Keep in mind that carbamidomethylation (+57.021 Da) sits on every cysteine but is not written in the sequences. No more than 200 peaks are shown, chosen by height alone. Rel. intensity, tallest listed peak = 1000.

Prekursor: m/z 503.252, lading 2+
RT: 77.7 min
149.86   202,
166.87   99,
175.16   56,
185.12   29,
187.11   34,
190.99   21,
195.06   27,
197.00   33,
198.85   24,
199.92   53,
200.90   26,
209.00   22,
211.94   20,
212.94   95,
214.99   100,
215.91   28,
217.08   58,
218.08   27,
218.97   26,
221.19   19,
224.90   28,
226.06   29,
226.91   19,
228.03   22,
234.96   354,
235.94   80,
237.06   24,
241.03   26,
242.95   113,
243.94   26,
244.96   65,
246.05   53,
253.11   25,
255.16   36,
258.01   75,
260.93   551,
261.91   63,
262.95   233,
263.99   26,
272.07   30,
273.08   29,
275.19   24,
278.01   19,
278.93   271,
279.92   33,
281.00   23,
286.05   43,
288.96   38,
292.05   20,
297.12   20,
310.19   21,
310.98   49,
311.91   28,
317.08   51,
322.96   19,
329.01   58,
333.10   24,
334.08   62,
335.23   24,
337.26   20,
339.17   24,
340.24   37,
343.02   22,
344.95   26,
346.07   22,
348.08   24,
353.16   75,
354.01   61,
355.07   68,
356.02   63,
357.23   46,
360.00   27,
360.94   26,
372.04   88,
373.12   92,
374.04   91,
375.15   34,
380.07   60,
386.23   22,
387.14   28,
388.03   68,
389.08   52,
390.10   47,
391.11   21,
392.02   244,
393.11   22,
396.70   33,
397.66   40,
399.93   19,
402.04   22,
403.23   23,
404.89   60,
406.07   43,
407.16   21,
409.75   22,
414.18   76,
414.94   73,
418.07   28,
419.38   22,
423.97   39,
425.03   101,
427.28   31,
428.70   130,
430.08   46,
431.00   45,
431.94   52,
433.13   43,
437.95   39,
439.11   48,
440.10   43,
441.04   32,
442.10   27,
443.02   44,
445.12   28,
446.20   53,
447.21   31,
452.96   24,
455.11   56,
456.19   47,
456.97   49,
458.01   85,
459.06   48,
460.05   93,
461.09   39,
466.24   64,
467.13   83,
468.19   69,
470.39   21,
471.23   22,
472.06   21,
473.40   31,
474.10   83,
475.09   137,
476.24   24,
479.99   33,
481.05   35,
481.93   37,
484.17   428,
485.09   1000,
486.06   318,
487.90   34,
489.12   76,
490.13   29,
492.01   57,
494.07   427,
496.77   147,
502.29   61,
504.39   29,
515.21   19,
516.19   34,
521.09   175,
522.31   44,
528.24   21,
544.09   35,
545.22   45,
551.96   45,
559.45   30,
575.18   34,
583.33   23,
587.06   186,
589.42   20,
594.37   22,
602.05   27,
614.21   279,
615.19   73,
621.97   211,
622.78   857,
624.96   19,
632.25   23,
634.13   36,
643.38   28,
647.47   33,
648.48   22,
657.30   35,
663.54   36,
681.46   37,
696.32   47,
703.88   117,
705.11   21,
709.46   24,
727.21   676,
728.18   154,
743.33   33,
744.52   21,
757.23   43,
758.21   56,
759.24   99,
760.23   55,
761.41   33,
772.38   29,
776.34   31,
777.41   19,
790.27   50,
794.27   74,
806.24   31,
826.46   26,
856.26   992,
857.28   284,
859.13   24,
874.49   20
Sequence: AKGDIEIEM [high, 99%]
PTMs: none
Theoretical neutral mass: 1004.4848 Da
Intensity explained: 39%
Taxon: Escherichia coli
Residues the ladder does not order: A1-K2, G3-D4
Fragment ions: 149.86 is y1; 278.93 is y2; 392.02 is y3; 521.09 is y4; 634.13 is y5; 806.24 is y7; 372.04 is b4; 485.09 is b5; 242.95 is b5^2; 614.21 is b6; 727.21 is b7; 856.26 is b8; 428.70 is b8^2; 260.93 is y2-H2O; 467.13 is b5-H2O; 494.07 is prec-H2O^2; 393.11 is y3+i; 486.06 is b5+i; 615.19 is b6+i; 728.18 is b7+i; 857.28 is b8+i

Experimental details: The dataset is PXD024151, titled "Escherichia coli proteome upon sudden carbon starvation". The analysed material came from Escherichia coli. Experimental condition: material: cells. The sample was digested using trypsin. The fragmentation method was CID, and the measurements were made on LTQ Orbitrap Elite. Fragment masses are of low resolution, good to about 0.5 m/z.